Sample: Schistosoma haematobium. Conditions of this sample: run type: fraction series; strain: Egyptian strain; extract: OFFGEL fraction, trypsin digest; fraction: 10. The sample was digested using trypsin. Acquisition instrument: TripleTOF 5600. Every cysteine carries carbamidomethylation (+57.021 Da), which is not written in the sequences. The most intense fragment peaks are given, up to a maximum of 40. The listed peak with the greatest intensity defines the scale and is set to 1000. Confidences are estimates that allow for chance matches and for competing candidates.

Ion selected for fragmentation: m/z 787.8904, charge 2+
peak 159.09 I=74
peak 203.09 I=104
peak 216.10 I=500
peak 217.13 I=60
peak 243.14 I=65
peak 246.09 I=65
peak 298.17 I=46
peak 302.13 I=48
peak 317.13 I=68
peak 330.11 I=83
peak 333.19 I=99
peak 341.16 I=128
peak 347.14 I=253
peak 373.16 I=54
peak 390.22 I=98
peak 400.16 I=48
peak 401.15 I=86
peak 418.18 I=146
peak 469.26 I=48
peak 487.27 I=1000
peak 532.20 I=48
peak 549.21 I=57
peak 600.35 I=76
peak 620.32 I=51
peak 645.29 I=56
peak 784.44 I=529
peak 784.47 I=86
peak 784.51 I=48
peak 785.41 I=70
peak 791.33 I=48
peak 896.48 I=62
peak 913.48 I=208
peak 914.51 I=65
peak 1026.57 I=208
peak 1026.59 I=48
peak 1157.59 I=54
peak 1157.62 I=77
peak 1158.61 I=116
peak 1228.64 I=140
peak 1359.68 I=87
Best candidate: TNMAMLEPSLPGWK [confident, 99%]
Formula: C70H111N17O20S2 | Calculated mass: 1573.7633 Da | Backbone bonds with an ion: 10 of 13 | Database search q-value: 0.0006 | Source protein: phosphoenolpyruvate carboxykinase (GTP) (PCK1, A0A095BVS7) | Protein's organism: Schistosoma haematobium | Neutral mass: 1573.766 Da | Order taken from the database: T1-N2, P8-S9, W13-K14
Explained peaks:
487.27,y4
784.44,y7
216.10,b2
347.14,b3
913.48,y8
1026.57,y9
418.18,b4
1228.64,y11
341.16,int. PGW
203.09,int. MA
333.19,y2
390.22,y3
1359.68,y12
401.15,b4-NH3
330.11,b3-NH3
600.35,y5
159.09,immonium W
243.14,int. LE
246.09,int. NM
549.21,b5
400.16,b4-H2O
469.26,y4-H2O
532.20,b5-NH3